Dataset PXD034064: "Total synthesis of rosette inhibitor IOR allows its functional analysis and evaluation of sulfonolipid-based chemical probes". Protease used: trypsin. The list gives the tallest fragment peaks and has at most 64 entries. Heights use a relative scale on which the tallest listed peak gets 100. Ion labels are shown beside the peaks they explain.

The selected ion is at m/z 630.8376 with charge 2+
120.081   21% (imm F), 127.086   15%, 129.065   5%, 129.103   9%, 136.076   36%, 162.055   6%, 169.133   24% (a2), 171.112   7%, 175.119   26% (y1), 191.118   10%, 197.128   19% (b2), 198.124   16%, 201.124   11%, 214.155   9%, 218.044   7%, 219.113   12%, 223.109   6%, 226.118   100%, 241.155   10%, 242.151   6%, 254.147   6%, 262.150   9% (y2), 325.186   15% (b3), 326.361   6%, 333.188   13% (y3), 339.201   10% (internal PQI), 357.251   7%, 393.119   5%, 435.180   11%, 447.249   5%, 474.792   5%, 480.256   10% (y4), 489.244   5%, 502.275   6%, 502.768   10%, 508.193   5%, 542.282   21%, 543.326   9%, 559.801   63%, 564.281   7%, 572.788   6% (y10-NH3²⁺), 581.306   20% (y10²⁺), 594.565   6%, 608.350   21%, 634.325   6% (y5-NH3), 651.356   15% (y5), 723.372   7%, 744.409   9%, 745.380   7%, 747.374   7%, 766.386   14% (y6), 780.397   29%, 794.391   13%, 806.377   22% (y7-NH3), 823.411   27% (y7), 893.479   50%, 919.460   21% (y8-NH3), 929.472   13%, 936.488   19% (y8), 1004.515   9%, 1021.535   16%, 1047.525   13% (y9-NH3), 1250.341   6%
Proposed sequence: VPQIGDK(carb)FASR, 0.85
Modified residues: carbamylation on K7
Chemical formula: C55H89N17O17
Monoisotopic mass: 1259.6622 Da
Precursor error: -1.3 ppm
Backbone bonds with an ion: 10 of 10
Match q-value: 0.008
Organism: Salpingoeca rosetta
Measured neutral mass: 1259.661 Da
Order taken from the database: none